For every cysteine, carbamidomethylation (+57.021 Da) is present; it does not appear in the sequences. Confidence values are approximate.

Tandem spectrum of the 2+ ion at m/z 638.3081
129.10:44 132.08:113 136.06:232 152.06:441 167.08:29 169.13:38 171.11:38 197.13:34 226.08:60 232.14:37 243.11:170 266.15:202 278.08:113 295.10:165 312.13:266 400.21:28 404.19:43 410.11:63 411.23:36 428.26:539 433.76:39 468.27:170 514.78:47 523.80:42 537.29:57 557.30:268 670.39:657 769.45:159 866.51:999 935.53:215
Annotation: 232.14 is y2, 428.26 is y4, 557.30 is y5, 670.39 is y6, 769.45 is y7, 866.51 is y8, 433.76 is y8^2, 243.11 is b2, 410.11 is b3, 411.23 is y4-17, 935.53 is y9-98, 468.27 is y9-98^2, 226.08 is b2-17, 312.13 is b3-98, 169.13 is PV-28 internal, 197.13 is PV internal
Assignment: NQS(+79.97)PVLEPVGR [0.99]
Modifications: phosphorylation on S3 | Share of listed intensity explained: 70% | Source protein: Ribosomal protein S6 kinase alpha-3 (RPS6KA3, P51812) | Taxon: Homo sapiens | Observed mass: 1274.602 Da | Stretches of unproven order: N1-Q2, P8-V9, G10-R11

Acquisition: The origin of the sample is Homo sapiens. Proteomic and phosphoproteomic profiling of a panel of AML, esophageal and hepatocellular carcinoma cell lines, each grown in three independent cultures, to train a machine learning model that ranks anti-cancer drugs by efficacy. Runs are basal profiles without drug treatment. Sample conditions: material: cancer cell line. Digestion of the proteins employed trypsin. For these measurements the instrument was Q Exactive Plus.